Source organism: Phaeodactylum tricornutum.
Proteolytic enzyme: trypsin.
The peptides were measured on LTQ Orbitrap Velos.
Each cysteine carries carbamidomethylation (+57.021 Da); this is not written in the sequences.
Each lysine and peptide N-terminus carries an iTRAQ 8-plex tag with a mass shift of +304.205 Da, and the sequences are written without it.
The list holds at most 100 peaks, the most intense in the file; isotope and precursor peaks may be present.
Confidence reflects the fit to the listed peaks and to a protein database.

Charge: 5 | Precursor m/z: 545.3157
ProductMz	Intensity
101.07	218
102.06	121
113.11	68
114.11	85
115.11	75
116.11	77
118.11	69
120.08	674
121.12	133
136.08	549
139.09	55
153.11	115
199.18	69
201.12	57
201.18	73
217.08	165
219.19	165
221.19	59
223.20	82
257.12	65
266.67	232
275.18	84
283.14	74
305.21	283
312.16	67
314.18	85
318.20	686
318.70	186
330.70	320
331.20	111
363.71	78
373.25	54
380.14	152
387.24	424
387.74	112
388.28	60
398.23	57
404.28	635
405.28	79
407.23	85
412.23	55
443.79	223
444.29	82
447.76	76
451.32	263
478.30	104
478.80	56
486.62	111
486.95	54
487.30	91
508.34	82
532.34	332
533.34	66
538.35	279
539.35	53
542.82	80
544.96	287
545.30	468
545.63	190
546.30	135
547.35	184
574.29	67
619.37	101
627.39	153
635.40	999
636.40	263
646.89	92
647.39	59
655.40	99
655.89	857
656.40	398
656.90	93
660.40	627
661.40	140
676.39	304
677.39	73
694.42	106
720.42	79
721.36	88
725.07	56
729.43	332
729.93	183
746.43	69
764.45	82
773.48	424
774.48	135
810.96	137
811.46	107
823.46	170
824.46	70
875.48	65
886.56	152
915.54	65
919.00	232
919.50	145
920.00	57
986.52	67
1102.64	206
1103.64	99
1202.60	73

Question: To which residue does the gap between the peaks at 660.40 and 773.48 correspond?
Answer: The residue mass of leucine or isoleucine (L/I) is 113.08, which matches the gap of 113.08.

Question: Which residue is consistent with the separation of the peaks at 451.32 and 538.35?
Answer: It works out to 87.03, which fits serine (S) (residue mass 87.03).

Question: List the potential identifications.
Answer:
- VQQLISEYFGGKEPSK	firm

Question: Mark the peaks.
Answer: 451.32 y1, 538.35 y2, 635.40 y3, 318.20 y3^2, 764.45 y4, 627.39 y6^2, 655.89 y7^2, 729.43 y8^2, 486.62 y8^3, 810.96 y9^2, 875.48 y10^2, 919.00 y11^2, 404.28 b1, 532.34 b2, 660.40 b3, 773.48 b4, 886.56 b5, 1102.64 b7, 746.43 y4-H2O, 646.89 y7-H2O^2, 720.42 y8-H2O^2, 201.12 internal IS, 217.08 internal SE, 257.12 internal QQ, 380.14 internal SEY, 547.35 internal GGK, 619.37 internal GKE, 676.39 internal GGKE, 694.42 internal FGGK, 101.07 Imm-Q, 102.06 Imm-E, 136.08 Imm-Y, 305.21 intact tag, 113.11 tag reporter, 114.11 tag reporter, 115.11 tag reporter, 116.11 tag reporter, 118.11 tag reporter, 121.12 tag reporter, 318.70 y3^2 M+1, 405.28 b1 M+1, 486.95 y8^3 M+1, 533.34 b2 M+1, 539.35 y2 M+1, 636.40 y3 M+1, 647.39 y7-H2O^2 M+1, 656.40 y7^2 M+1, 656.90 y7^2 M+2, 661.40 b3 M+1, 677.39 internal GGKE M+1, 729.93 y8^2 M+1, 774.48 b4 M+1, 811.46 y9^2 M+1, 919.50 y11^2 M+1, 920.00 y11^2 M+2

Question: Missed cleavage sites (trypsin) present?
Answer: Yes: after K12 (1 in all).

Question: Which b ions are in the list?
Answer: b1, b2, b3, b4, b5 and b7.